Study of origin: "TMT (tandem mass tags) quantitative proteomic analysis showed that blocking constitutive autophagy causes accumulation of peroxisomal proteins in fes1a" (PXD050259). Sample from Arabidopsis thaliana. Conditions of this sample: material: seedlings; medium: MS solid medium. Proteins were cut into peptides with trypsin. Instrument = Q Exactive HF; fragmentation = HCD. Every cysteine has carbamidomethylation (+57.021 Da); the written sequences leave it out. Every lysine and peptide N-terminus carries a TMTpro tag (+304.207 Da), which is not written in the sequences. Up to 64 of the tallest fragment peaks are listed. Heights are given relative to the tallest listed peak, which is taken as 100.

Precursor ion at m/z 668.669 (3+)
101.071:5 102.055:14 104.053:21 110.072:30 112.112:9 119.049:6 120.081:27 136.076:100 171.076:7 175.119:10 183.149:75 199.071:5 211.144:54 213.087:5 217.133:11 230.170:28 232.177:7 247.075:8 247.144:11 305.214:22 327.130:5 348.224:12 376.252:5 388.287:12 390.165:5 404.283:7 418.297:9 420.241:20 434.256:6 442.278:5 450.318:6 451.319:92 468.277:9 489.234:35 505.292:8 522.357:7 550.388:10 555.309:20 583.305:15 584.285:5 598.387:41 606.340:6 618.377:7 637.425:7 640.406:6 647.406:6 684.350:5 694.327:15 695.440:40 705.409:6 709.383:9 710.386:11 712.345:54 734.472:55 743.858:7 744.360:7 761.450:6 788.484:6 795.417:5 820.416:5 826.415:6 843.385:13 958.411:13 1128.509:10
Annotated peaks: 102.055 imm E; 104.053 imm M; 120.081 imm F; 136.076 imm Y; 247.075 internal MD; 305.214 intact tag; 348.224 y(3)++; 420.241 b(1)+; 451.319 y(1)+; 555.309 a(2)+; 583.305 b(2)+; 598.387 y(2)+; 684.350 a(3)+; 695.440 y(3)+; 712.345 b(3)+; 843.385 b(4)+; 958.411 b(5)+
Sequence: DYEMDTSYPFK
Probability correct: 99%
PTMs: only the fixed ones
Calculated monoisotopic mass: 2002.9843 Da
Intensity explained: 47%
Bonds covered: 8 of 10
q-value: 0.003
Neutral mass: 2002.985 Da
Residues the ladder does not order: T6-Y8